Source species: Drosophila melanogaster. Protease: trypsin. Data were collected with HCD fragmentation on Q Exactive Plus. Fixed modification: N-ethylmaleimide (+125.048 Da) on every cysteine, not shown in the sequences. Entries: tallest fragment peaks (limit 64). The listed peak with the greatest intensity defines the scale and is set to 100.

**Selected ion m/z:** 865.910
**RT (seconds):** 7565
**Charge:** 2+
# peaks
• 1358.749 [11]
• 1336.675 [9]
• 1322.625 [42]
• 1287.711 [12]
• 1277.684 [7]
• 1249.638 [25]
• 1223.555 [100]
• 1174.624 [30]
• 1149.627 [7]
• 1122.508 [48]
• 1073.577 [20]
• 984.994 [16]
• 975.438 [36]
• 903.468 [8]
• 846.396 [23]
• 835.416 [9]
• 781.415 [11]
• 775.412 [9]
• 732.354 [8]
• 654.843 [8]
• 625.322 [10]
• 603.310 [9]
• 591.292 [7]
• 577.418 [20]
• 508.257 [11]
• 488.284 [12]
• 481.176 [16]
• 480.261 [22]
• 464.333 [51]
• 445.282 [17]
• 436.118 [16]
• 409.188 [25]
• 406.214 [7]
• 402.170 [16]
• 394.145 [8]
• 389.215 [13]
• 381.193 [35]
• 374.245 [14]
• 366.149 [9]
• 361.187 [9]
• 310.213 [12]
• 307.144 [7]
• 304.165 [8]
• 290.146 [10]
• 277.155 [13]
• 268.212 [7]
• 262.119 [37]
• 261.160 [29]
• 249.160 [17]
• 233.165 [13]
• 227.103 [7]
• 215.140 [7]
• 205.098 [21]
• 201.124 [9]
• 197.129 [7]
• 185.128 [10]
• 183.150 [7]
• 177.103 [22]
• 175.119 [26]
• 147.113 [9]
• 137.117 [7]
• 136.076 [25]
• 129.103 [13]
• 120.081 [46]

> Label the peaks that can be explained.
y1 +R at 175.119 | y2 +D at 290.146 | y3 +V at 389.215 | y4 +V at 488.284 | y5 +D at 603.310 | y6 +E at 732.354 | y7 +N at 846.396 | y8 +E at 975.438 | y9 +F at 1122.508 | y10 +T at 1223.555 | y11 +V at 1322.625 | b2 +GF at 205.098 | b3 +G at 262.119 | b4 +F at 409.188 | b5 +V at 508.257 | b6-H2O at 591.292 | a2 at 177.103 | a4 at 381.193 | a5 at 480.261 | int. VT at 201.124 | int. GFV at 304.165 | Imm-F at 120.081

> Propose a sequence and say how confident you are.
GFGFVTFENEDVVDR, very strong
Likely co-fragmented peptide: LFIALTGIQYAGSHLK, charge 2, m/z 866.50; its peaks: y1 at 147.113 | b2 at 261.160 | b3 at 374.245 | b4 at 445.282 | y7 at 775.412 | y8 at 903.468 | y10 at 1073.577 | y11 at 1174.624 | y12 at 1287.711 | y13 at 1358.749